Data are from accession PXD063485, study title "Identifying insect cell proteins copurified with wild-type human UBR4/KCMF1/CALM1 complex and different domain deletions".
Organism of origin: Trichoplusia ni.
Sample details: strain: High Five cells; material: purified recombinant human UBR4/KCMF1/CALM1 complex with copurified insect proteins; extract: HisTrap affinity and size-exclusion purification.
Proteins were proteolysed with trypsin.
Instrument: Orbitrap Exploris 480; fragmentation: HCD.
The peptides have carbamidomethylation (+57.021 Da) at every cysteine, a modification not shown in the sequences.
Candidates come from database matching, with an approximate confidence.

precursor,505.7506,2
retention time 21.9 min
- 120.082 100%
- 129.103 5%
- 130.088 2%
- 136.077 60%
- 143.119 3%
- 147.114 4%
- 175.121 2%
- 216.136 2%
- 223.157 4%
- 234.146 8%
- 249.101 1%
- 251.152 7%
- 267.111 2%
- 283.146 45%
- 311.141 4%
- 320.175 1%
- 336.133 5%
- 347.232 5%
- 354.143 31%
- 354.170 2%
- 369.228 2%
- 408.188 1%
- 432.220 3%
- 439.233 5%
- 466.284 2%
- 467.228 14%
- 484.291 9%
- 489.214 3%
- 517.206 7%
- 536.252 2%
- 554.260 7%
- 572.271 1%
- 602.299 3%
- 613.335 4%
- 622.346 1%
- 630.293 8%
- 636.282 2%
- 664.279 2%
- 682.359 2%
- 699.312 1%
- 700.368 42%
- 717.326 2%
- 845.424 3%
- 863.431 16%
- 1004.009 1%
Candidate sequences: {"FYSEHISK": "99%"}
PTMs: none | Molecular formula: C47H67N11O14 | Theoretical neutral mass: 1009.4869 Da | Error: -0.2 ppm | Matched intensity: 90% | Bonds covered: 7 of 7 | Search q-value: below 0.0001 | Protein match: Unconventional myosin-Va isoform X1 (LOC113499869, A0A7E5W6V9) | Position in protein: 1319-1326 | Protein's organism: Trichoplusia ni | Precursor neutral mass: 1009.487 Da
Peak identities: 120.082 [imm F]; 129.103 [y1-18]; 130.088 [y1-17]; 136.077 [imm Y]; 147.114 [y1]; 216.136 [y2-18]; 223.157 [int(HI-28)]; 234.146 [y2]; 249.101 [int(EH-18)]; 251.152 [int(HI)]; 267.111 [int(EH)]; 283.146 [a2]; 311.141 [b2]; 336.133 [int(SEH-18)]; 347.232 [y3]; 354.143 [int(SEH)]; 432.220 [y7(2+)]; 466.284 [y4-18]; 467.228 [int(SEHI)]; 484.291 [y4]; 517.206 [int(YSEH)]; 613.335 [y5]; 636.282 [a5]; 664.279 [b5]; 682.359 [y6-18]; 700.368 [y6]; 845.424 [y7-18]; 863.431 [y7]